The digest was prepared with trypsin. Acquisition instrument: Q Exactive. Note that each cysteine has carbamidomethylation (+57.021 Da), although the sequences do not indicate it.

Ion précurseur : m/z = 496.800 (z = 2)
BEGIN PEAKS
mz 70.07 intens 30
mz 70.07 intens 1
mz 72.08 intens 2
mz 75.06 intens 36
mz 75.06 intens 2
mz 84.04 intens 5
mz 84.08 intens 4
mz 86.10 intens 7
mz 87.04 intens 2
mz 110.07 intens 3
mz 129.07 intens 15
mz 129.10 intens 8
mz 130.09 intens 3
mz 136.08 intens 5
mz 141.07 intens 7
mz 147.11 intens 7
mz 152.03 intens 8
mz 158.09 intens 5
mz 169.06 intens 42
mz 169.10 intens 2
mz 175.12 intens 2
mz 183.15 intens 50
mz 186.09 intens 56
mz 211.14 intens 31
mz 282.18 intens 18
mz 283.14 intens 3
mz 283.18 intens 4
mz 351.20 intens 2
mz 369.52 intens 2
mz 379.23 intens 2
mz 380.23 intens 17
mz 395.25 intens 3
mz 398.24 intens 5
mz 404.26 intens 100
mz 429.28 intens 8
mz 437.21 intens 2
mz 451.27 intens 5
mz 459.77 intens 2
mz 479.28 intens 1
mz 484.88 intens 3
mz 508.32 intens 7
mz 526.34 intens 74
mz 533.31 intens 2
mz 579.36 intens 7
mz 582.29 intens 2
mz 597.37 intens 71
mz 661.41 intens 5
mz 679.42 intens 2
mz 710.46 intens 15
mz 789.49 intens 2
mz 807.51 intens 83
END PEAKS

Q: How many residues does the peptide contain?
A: Residue count: 10.

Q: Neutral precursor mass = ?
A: That works out to 991.585 Da: (m/z − 1.00728) × 2.

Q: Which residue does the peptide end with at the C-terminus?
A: K, that is, lysine.

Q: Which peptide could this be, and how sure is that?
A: GQPIAPPGKK
Estimated confidence: confident

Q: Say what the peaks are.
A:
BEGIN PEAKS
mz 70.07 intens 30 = immonium P
mz 70.07 intens 1 = n/a
mz 72.08 intens 2 = n/a
mz 75.06 intens 36 = n/a
mz 75.06 intens 2 = n/a
mz 84.04 intens 5 = immonium Q-NH3
mz 84.08 intens 4 = immonium K-NH3
mz 86.10 intens 7 = immonium L/I
mz 87.04 intens 2 = n/a
mz 110.07 intens 3 = n/a
mz 129.07 intens 15 = n/a
mz 129.10 intens 8 = y1-H2O
mz 130.09 intens 3 = y1-NH3
mz 136.08 intens 5 = n/a
mz 141.07 intens 7 = n/a
mz 147.11 intens 7 = y1
mz 152.03 intens 8 = n/a
mz 158.09 intens 5 = a2
mz 169.06 intens 42 = b2-NH3
mz 169.10 intens 2 = int AP
mz 175.12 intens 2 = n/a
mz 183.15 intens 50 = int PI-CO
mz 186.09 intens 56 = b2
mz 211.14 intens 31 = int PI
mz 282.18 intens 18 = int PIA
mz 283.14 intens 3 = b3
mz 283.18 intens 4 = int PGK
mz 351.20 intens 2 = n/a
mz 369.52 intens 2 = n/a
mz 379.23 intens 2 = int PIAP
mz 380.23 intens 17 = int PPGK
mz 395.25 intens 3 = n/a
mz 398.24 intens 5 = n/a
mz 404.26 intens 100 = y8(2+)
mz 429.28 intens 8 = y4
mz 437.21 intens 2 = n/a
mz 451.27 intens 5 = n/a
mz 459.77 intens 2 = y9-NH3(2+)
mz 479.28 intens 1 = n/a
mz 484.88 intens 3 = n/a
mz 508.32 intens 7 = n/a
mz 526.34 intens 74 = y5
mz 533.31 intens 2 = int PIAPPG
mz 579.36 intens 7 = n/a
mz 582.29 intens 2 = n/a
mz 597.37 intens 71 = y6
mz 661.41 intens 5 = n/a
mz 679.42 intens 2 = n/a
mz 710.46 intens 15 = y7
mz 789.49 intens 2 = n/a
mz 807.51 intens 83 = y8
END PEAKS

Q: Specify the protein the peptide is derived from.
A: Multiprotein bridging factor 1, isoform E (mbf1, M9PFR6), residues 136 to 145.

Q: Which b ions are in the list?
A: b2 and b3.